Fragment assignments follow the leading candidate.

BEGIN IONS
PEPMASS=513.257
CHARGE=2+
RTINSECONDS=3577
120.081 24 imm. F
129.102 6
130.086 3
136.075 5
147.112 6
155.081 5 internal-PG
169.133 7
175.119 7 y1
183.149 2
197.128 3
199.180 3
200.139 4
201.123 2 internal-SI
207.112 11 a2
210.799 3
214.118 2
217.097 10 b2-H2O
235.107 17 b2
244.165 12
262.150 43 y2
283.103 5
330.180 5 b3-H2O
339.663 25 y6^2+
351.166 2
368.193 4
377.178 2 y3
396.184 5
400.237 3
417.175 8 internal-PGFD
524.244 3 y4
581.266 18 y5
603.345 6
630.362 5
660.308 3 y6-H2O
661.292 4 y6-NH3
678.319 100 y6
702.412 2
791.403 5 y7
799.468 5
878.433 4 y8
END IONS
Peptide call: FSIPGFDSR, secure
Explained intensity: 76%
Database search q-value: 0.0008
Peptide ends: one end was not made by the enzyme
Order taken from the database: none

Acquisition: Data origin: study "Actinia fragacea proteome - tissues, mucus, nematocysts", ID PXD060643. The analysed material came from Actinia fragacea. Experimental condition: material: nematocysts; extract: SDT buffer protein extract, trypsin digest. For digestion, trypsin was used. Spectra were acquired on Q Exactive HF.